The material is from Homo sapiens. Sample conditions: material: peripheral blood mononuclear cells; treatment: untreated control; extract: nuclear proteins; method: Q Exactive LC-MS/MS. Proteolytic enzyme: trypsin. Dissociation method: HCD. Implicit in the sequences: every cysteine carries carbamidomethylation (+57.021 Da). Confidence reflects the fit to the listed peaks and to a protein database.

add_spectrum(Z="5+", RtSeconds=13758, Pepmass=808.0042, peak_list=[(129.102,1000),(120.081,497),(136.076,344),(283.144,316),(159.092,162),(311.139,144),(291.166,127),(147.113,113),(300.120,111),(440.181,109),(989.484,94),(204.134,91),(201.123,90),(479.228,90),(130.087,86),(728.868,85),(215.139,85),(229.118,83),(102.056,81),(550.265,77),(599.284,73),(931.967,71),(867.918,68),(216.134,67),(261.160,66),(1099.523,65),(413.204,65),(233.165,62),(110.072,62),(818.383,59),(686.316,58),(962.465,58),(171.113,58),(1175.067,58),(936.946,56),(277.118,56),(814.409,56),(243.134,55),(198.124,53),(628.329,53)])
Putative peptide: KSPSDLWKEDLAAFVEELDKVESQEREDVLAGMSGK
Confidence in the match: 0.90
Molecular formula: C175H279N45O62S
Theoretical neutral mass: 4034.9783 Da
Error: +1.6 ppm
Share of listed intensity explained: 63%
Bonds covered: 13 of 35
Source protein: DNA topoisomerase 2-beta (TOP2B, Q02880)
Position in protein: 1179-1214
Species: Homo sapiens
Identified fragments:
| m/z | ion |
|---|---|
| 102.056 | imm. E |
| 120.081 | imm. F |
| 129.102 | y1-H2O |
| 130.087 | y1-NH3 |
| 147.113 | y1 |
| 159.092 | imm. W |
| 198.124 | b2-H2O |
| 204.134 | y2 |
| 216.134 | b2 |
| 291.166 | y3 |
| 300.120 | int. PSD |
| 413.204 | int. PSDL |
| 479.228 | y5 |
| 550.265 | y6 |
| 599.284 | int. PSDLW |
| 628.329 | b6 |
| 814.409 | b7 |
| 818.383 | y15^2+ |
| 867.918 | y16^2+ |
| 931.967 | y17^2+ |
| 989.484 | y18^2+ |
| 1175.067 | y21^2+ |